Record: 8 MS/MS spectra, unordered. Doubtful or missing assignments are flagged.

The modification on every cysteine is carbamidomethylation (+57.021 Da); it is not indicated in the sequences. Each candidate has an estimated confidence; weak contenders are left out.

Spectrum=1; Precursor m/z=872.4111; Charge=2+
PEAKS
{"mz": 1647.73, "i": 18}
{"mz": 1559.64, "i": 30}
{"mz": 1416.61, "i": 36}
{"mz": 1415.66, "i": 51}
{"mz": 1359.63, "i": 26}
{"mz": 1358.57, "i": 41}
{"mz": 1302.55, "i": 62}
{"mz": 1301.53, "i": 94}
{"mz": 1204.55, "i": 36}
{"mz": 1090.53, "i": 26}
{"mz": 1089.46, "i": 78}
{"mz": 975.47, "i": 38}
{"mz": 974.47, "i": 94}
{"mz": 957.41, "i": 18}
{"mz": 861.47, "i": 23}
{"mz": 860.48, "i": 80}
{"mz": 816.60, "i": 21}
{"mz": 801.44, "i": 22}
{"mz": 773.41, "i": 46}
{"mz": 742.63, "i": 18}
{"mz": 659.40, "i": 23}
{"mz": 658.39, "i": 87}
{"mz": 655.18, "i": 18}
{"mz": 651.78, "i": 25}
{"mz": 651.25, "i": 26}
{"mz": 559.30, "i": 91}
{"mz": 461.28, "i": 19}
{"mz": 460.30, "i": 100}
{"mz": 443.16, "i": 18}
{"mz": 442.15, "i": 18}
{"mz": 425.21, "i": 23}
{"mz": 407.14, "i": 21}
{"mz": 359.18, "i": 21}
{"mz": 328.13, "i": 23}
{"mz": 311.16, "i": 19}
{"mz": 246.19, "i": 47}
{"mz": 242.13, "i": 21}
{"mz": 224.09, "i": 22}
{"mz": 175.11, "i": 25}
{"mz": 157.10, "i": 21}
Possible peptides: no confident match

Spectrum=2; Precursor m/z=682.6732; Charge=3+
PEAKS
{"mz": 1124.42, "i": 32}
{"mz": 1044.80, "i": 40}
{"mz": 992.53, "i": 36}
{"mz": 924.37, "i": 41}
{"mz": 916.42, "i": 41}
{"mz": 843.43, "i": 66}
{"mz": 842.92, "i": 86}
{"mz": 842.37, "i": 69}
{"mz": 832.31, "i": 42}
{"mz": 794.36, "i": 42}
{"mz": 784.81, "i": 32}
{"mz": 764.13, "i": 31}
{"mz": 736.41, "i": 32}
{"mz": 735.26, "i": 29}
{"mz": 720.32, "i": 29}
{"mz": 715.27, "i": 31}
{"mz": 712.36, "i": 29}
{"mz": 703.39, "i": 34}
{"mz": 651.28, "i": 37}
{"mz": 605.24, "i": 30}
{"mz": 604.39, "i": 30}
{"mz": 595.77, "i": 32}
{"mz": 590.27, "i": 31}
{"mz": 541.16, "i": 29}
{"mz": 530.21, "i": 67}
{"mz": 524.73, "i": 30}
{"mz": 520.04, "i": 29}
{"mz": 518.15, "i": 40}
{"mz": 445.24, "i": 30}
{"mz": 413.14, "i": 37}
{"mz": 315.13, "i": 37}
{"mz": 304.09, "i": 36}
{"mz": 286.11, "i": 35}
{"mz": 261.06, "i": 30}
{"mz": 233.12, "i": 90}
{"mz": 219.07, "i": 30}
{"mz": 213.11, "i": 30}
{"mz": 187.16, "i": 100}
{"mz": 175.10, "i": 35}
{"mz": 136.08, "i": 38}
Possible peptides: no peptide assigned

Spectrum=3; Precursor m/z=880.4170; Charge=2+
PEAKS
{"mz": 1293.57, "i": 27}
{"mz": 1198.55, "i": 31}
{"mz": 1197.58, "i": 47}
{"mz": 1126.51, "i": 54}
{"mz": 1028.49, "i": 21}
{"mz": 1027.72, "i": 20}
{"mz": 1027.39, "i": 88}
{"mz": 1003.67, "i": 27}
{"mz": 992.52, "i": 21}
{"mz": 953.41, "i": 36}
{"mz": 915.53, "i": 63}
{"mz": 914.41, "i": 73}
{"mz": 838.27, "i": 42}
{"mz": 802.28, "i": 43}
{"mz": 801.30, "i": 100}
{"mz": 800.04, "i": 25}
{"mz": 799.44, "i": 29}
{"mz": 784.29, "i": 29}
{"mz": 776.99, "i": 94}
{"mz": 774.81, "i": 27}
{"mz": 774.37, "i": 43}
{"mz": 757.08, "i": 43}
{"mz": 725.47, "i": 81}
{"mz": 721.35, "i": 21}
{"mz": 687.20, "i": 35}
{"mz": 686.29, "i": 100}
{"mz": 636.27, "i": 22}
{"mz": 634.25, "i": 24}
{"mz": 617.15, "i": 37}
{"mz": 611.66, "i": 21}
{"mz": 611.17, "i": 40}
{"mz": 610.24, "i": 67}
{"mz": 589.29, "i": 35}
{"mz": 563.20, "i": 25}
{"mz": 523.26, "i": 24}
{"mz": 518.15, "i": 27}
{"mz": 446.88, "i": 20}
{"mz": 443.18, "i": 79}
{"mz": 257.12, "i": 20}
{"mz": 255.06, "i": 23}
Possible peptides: no confident match

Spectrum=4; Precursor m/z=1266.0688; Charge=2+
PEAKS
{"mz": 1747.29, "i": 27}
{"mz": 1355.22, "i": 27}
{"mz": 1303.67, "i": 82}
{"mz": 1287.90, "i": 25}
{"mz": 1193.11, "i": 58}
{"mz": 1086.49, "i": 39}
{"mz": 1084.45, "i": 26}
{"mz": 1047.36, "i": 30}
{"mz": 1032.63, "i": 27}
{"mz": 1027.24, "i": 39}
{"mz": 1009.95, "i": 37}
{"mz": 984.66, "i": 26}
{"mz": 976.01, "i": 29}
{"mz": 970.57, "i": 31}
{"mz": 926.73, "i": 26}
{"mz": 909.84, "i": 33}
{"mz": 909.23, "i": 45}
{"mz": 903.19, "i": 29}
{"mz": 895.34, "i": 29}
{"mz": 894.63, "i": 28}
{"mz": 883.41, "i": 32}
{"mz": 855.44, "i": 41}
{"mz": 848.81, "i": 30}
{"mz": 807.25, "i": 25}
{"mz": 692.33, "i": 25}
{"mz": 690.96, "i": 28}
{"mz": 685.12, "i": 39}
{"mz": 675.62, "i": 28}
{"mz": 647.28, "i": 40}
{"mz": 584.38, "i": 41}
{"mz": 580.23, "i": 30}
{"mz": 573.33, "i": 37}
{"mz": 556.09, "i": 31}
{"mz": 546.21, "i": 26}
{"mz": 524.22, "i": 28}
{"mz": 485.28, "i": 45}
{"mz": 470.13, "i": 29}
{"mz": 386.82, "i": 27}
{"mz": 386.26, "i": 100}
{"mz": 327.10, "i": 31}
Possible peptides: unknown

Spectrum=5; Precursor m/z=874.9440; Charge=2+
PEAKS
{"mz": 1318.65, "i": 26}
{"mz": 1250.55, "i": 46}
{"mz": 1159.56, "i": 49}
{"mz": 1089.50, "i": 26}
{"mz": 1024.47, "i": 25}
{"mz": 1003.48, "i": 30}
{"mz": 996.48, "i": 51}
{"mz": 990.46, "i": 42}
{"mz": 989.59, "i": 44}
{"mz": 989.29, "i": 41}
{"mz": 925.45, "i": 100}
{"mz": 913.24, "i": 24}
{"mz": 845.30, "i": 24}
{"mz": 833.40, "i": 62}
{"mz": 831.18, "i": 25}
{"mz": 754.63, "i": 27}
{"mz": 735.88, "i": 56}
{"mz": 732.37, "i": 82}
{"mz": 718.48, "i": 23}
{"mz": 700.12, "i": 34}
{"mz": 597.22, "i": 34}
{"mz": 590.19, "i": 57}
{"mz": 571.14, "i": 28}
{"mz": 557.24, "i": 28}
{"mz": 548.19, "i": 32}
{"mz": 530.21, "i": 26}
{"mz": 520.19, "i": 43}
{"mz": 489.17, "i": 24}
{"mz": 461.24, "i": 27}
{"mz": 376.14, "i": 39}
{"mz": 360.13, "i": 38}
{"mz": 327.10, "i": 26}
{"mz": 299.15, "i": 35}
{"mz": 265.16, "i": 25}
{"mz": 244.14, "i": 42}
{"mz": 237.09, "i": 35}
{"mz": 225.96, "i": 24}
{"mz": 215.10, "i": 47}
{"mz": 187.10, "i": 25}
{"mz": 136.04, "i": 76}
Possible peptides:
#1 LGTM(ox)ELVPSLATEM(ox)PK (80%)
Matched peaks:
520.19,y4+
989.59,y9+
548.19,b5+
530.21,b5-H2O+
732.37,a7+
244.14,y2+ or a3+

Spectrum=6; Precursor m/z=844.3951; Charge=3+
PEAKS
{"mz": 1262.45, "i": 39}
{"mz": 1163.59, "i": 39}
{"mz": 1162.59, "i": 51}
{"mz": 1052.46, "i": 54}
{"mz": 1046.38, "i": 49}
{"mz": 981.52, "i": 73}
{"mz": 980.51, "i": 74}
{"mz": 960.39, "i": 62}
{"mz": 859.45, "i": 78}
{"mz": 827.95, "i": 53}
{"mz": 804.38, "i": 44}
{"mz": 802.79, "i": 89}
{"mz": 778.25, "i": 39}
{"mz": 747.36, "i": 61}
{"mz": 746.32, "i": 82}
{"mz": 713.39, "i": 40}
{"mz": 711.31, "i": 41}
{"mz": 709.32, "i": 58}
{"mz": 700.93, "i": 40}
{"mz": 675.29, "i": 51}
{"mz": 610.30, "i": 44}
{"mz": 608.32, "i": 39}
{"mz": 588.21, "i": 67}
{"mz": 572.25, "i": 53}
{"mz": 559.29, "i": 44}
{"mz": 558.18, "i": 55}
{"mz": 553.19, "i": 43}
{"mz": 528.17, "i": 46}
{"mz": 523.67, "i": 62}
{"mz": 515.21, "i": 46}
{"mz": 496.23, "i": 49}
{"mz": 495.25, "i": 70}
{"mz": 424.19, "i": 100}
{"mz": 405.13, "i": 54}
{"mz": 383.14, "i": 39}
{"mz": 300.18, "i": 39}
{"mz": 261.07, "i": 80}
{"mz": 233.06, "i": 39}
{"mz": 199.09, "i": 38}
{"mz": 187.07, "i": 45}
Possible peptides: no peptide assigned

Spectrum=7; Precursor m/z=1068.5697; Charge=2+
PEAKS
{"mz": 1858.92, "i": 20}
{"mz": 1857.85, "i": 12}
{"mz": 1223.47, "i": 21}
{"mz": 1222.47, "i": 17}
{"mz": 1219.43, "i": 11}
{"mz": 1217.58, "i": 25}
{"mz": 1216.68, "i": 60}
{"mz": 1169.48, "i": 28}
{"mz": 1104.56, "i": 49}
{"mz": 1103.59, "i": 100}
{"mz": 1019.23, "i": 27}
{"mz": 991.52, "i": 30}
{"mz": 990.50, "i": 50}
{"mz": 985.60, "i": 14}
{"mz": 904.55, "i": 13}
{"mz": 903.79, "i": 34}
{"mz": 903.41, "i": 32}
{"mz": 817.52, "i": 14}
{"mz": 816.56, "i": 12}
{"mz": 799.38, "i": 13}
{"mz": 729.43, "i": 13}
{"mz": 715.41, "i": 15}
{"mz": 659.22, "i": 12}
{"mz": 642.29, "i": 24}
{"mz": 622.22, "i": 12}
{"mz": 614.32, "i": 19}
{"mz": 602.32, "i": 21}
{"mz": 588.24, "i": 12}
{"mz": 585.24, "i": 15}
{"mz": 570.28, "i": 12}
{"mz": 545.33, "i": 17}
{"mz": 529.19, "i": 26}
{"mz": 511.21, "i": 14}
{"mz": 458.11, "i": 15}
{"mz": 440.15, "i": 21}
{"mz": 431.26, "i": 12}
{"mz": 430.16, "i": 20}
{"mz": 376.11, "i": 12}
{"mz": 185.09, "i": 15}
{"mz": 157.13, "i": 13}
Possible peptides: no confident match

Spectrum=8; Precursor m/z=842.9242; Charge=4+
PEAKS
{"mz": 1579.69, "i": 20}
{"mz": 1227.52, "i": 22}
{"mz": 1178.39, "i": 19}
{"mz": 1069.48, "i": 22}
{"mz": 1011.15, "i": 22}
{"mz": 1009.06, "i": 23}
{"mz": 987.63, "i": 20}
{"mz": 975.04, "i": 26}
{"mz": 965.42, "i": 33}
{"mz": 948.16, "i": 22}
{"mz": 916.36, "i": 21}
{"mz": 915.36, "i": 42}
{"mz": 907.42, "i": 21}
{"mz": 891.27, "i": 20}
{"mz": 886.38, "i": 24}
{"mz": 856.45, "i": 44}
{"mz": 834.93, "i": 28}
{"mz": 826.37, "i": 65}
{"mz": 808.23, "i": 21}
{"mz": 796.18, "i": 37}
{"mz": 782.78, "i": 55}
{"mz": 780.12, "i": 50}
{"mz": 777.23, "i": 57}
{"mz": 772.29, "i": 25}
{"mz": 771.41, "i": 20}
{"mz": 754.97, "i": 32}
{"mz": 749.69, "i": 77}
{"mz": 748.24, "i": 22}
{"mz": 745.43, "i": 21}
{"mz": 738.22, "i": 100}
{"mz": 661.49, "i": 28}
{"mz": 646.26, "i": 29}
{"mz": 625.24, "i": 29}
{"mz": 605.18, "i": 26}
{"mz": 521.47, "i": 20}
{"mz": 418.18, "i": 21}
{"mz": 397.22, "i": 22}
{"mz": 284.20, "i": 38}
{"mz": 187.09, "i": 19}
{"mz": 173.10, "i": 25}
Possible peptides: unassigned

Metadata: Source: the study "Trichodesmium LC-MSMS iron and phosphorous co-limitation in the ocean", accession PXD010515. Sample origin: Trichodesmium erythraeum IMS101. Protease for the digest: trypsin. Mass spectrometer used: Orbitrap Fusion. Fragment masses are of low resolution, good to about 0.5 m/z.